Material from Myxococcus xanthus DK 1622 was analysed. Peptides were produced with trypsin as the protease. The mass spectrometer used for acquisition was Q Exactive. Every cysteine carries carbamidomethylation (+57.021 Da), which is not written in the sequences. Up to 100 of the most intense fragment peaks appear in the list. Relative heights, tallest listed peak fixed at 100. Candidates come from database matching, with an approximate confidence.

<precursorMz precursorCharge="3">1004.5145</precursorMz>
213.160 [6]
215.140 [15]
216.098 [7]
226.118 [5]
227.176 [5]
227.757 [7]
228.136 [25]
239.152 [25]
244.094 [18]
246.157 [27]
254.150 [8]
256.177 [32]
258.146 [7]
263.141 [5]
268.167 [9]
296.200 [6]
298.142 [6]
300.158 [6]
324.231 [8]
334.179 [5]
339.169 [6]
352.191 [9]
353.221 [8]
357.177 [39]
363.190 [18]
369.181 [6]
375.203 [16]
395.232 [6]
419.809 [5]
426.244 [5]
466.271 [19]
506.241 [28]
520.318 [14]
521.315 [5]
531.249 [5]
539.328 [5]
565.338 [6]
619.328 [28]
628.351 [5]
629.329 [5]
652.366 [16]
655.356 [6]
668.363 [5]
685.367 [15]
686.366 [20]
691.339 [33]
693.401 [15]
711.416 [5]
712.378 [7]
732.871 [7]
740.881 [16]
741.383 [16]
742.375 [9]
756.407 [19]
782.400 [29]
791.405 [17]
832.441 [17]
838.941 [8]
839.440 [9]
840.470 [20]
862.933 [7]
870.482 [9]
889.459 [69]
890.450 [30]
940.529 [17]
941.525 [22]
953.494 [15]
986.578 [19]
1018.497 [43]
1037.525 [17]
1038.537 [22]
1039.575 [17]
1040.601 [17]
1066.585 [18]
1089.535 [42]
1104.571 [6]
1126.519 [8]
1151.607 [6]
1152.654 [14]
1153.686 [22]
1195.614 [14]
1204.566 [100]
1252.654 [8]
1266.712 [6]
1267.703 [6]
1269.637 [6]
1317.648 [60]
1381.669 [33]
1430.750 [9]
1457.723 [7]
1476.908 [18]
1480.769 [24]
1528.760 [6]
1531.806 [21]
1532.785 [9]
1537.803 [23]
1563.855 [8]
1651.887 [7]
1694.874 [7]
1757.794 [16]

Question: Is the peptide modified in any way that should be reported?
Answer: No, none to report.

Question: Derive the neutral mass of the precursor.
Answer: Using (m/z − 1.00728) × 3, the mass is 3010.522 Da.

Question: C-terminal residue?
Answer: Arginine, written R.

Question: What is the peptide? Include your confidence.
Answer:
  VRPGTGSGPGSIEADVTLLDAEGNVLMEAR (confidence 90%)

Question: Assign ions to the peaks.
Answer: 1204.566 [y11], 889.459 [y8], 1317.648 [y12], 1018.497 [y9], 1089.535 [y10], 1381.669 [b15], 691.339 [b15²⁺], 256.177 [b2], 782.400 [b17-H2O²⁺], 619.328 [y5], 506.241 [y4], 246.157 [y2], 239.152 [b2-NH3], 1480.769 [b16], 1531.806 [y14], 1066.585 [b12], 791.405 [b17²⁺], 832.441 [y7], 740.881 [b16²⁺], 741.383 [b16²⁺+i], 375.203 [y3], 215.140 [internal TL], 953.494 [b11], 1195.614 [b13], 839.440 [b18-NH3²⁺], 1430.750 [y13], 838.941 [b18-H2O²⁺], 258.146 [internal GSI], 712.378 [b8], 1694.874 [b18], 216.098 [internal GTG], 655.356 [b7], 300.158 [internal LDA], 213.160 [internal VL], 227.176 [internal LL]
Further peaks fit a co-eluting peptide: INEIGVETLFGEDLISEK/2 at m/z 1003.52, with 228.136 [b2], 357.177 [b3], 363.190 [y3], 890.450 [y8], 1037.525 [y9]